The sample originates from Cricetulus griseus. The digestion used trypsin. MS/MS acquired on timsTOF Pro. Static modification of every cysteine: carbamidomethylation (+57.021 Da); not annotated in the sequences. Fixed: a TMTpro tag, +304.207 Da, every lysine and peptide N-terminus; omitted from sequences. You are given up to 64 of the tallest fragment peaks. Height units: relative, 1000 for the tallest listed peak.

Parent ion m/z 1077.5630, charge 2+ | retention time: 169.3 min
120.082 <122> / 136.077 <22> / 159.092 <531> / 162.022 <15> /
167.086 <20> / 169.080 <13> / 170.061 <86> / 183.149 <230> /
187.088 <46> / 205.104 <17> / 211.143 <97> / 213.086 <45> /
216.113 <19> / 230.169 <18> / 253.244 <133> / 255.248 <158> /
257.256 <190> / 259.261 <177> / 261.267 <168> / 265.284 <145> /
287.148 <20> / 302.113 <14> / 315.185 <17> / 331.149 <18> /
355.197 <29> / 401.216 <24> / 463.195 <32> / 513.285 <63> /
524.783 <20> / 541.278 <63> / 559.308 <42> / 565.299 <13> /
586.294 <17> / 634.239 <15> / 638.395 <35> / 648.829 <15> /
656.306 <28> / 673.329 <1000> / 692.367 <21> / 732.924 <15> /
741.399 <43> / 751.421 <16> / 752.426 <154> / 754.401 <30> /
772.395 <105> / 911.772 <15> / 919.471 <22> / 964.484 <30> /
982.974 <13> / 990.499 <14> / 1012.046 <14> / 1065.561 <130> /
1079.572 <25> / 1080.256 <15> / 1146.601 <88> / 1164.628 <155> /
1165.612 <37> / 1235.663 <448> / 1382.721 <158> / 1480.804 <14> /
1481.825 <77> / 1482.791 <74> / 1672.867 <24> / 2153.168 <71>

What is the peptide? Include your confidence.
- IGYNPDTVAFVPISGWN (prob. 0.99)

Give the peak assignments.
463.195 y4, 673.329 y6, 772.395 y7, 919.471 y8, 990.499 y9, 638.395 b3, 752.426 b4, 1065.561 b7, 1164.628 b8, 1235.663 b9, 1382.721 b10, 1481.825 b11, 302.113 y2-NH3, 656.306 y6-NH3, 754.401 y7-H2O, 1146.601 b8-H2O, 183.149 int. PI-CO, 211.143 int. PI, 213.086 int. PD, 355.197 int. PISG, 541.278 int. PISGW, 120.082 imm. F, 136.077 imm. Y, 159.092 imm. W

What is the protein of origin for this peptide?
Elongation factor 1-alpha 1 (EEF1A1, P62629), residues 181 to 197; number of other genes with the same peptide: 3.

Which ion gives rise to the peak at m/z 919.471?
m/z 919.471 = y8; the last 8 residues (FVPISGWN), charge 1+.

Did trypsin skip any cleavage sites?
Count: 0.